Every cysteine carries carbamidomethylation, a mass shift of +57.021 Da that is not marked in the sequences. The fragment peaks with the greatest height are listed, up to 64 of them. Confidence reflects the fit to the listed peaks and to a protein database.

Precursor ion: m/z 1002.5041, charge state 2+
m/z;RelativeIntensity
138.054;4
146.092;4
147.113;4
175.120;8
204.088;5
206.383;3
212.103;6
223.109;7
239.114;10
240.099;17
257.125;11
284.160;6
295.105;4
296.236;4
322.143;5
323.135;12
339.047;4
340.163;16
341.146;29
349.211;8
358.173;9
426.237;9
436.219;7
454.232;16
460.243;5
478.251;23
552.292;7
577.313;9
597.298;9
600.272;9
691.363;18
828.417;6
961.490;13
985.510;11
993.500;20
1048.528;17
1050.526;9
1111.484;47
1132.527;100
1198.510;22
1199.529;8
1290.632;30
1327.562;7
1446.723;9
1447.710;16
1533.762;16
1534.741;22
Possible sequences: {"QQTLSGVNQSGNVNVETTK": "99%"}
Modifications: none
Theoretical neutral mass: 2002.9920 Da
Error: +0.8 ppm
Explained intensity: 46%
Cleavages seen: 13 of 18
Neutral mass: 2002.994 Da
Residues the ladder does not order: G6-V7, G11-V13
Assignments:
147.113 → y1
349.211 → y3
478.251 → y4
577.313 → y5
691.363 → y6
961.490 → y9
1048.528 → y10
1290.632 → y12
1446.723 → y14
1533.762 → y15
257.125 → b2
358.173 → b3
828.417 → b8
460.243 → y4-H2O
239.114 → b2-H2O
240.099 → b2-NH3
340.163 → b3-H2O
341.146 → b3-NH3
454.232 → b4-NH3
597.298 → b6-H2O
993.500 → parent-H2O²⁺

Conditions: Peptides were produced with trypsin as the protease. Fragmentation: HCD.